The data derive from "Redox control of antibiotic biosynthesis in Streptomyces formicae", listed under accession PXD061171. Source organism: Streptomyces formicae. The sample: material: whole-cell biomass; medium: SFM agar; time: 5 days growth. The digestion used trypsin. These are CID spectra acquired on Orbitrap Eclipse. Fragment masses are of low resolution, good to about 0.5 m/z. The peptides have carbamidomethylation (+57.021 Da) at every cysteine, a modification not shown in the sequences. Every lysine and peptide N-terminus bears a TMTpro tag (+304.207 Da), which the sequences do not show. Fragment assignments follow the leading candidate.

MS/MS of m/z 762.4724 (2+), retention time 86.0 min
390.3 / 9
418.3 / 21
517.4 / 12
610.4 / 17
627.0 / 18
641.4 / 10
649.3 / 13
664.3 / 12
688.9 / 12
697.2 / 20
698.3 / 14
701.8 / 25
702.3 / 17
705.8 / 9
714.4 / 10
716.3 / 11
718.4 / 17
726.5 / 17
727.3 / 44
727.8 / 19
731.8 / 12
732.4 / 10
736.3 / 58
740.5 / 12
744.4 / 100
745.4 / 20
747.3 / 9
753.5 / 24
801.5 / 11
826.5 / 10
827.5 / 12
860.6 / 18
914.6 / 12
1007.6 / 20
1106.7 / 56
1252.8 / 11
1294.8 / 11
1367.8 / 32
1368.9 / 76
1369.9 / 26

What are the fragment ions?
390.3 -> a1 | 418.3 -> b1 | 517.4 -> b2 | 610.4 -> y6 | 627.0 -> b9++ | 664.3 -> b3 | 753.5 -> precursor-H2O++ | 801.5 -> b4 | 860.6 -> y8 | 914.6 -> b5 | 1007.6 -> y9 | 1106.7 -> y10 | 1252.8 -> b9

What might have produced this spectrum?
* IVFHLGPLAPR (firm, 99%)

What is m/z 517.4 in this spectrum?
m/z 517.4 is due to b2, that is, the first 2 residues (IV), charge 1+.

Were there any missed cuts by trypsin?
Count: 0.

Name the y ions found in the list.
y6, y8, y9 and y10.

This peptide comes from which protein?
Cupin (Cyclase/monooxygenase) (KY5_6670c, A0A291QJF4), residues 107 to 117.